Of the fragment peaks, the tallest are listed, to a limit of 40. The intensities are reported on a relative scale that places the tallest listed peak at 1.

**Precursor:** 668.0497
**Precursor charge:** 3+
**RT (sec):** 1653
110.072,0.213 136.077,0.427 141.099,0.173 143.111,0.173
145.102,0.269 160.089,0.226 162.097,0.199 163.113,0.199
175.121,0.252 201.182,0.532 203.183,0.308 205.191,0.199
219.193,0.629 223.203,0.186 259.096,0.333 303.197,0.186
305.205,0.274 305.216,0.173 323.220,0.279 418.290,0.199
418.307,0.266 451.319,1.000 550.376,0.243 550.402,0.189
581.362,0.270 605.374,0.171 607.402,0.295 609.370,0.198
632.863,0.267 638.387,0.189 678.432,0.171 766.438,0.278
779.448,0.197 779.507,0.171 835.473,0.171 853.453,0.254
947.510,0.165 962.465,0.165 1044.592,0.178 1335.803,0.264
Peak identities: {"imm Y": 136.077, "b1": 418.290, "y1": 451.319, "y2": 550.376, "b2": 581.362, "y3": 607.402, "b3": 638.387, "y4": 678.432, "b4": 766.438, "y5": 779.507, "b5-H2O": 835.473}
Best candidate: [iTRAQ8plex]-LYGQSISAVTAGVK[iTRAQ8plex] (99%)
Modified residues: an iTRAQ 8-plex tag on the N-terminus and an iTRAQ 8-plex tag on K14
Chemical formula: C76[13C]14H152N22[15N]2O26
Error: -22.3 ppm
Share of listed intensity explained: 32%
Backbone bonds with an ion: 9 of 13
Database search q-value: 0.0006

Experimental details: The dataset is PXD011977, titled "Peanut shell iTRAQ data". The sample derives from Arachis hypogaea. Recorded for this sample: run type: fraction series; material: shell; extract: high-pH reversed-phase peptide fraction; itraq channels: mixed treatment conditions. Proteins were cut into peptides with trypsin. Instrument | TripleTOF 5600.